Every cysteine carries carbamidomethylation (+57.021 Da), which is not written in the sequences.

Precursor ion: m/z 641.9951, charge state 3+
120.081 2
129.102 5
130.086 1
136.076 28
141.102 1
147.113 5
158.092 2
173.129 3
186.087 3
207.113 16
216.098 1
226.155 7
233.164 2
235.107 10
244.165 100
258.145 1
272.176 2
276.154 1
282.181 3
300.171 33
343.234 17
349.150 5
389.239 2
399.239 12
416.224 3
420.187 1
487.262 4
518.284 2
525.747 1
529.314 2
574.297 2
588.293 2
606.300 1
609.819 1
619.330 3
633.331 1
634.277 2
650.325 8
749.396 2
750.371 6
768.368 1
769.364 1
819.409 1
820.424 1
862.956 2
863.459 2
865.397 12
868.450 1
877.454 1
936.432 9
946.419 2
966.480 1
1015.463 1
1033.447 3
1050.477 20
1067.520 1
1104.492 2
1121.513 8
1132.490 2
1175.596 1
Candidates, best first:
1. FIKHFDGTTGAVYASPGR | 0.90
Formula: C88H130N24O25 | Theoretical neutral mass: 1922.9639 Da | Mass error: -0.2 ppm | Intensity explained: 16% | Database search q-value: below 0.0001 | Measured neutral mass: 1922.963 Da | Residues the ladder does not order: F1-K3, H4-T9, S15-R18
Assignments: 120.081 F immonium, 136.076 Y immonium, 158.092 y1-NH3, 233.164 a2, 416.224 y4, 487.262 y5, 588.293 b11^2+, 650.325 y6, 749.396 y7, 768.368 y15^2+, 820.424 y8, 877.454 y9, 1175.596 b11
Another precursor seems to contribute: YANADMTELEK/2 at m/z 642.79, with 147.113 y1, 235.107 b2, 276.154 y2, 349.150 b3, 389.239 y3, 420.187 b4, 518.284 y4, 619.330 y5, 750.371 y6, 865.397 y7, 936.432 y8, 1050.477 y9, 1121.513 y10

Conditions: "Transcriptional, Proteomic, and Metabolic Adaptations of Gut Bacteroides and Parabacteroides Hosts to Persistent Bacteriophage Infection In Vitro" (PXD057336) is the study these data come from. The proteins underwent trypsin digestion. The measurements used Orbitrap Exploris 480 as the mass spectrometer and HCD for fragmentation.